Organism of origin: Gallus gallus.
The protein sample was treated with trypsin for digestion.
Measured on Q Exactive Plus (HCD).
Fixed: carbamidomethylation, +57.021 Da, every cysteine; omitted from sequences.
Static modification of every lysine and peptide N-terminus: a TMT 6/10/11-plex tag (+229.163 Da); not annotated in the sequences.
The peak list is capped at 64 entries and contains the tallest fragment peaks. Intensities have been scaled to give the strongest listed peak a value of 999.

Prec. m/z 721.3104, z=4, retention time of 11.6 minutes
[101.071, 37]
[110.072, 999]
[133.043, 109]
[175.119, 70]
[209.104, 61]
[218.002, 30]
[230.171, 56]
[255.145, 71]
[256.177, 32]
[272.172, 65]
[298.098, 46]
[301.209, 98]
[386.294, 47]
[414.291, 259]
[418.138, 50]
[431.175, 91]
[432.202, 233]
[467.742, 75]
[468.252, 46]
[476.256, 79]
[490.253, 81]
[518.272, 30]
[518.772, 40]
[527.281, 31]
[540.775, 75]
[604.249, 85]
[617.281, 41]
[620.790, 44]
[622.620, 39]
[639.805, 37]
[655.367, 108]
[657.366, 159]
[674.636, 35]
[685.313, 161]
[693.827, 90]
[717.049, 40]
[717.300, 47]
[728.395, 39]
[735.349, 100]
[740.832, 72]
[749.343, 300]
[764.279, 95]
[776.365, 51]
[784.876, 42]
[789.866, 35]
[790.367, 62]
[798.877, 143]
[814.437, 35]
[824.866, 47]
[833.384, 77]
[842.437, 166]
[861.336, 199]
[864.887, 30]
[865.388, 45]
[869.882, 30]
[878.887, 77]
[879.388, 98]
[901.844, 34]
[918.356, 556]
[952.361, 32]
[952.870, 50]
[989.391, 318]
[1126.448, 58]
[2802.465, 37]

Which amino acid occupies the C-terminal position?
Arginine, i.e. R.

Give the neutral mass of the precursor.
Applying (m/z − 1.00728) × 4 yields 2881.212 Da.

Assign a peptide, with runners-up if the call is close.
ALPCGNHTCEQVCHAGPCGDCPR
Probability: 99%

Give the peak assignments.
101.071 (Q immonium); 110.072 (H immonium); 133.043 (C(cam) immonium); 175.119 (y1); 209.104 (int(HA)); 230.171 (tag ion); 255.145 (y2-17); 272.172 (y2); 298.098 (int(CH)); 301.209 (b1); 386.294 (a2); 414.291 (b2); 418.138 (int(CEQ)); 431.175 (y7^2); 432.202 (y3); 490.253 (b7^2); 540.775 (b8^2); 604.249 (y5); 620.790 (b9^2); 674.636 (b16^3); 685.313 (b10^2); 717.049 (p-17^4); 717.300 (p-17^4 isotope); 728.395 (b5); 740.832 (b11-17^2); 749.343 (b11^2); 764.279 (y6); 789.866 (b12-18^2); 790.367 (b12-17^2); 798.877 (b12^2); 842.437 (b6); 861.336 (y7); 869.882 (b13-18^2); 878.887 (b13^2); 879.388 (b13^2 isotope); 901.844 (y15^2); 918.356 (y8); 952.361 (y16^2); 952.870 (y16^2 isotope); 989.391 (y9); 1126.448 (y10)

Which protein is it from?
Nuclear transcription factor, X-box binding like 1 (NFXL1, E1C027), residues 344 to 366.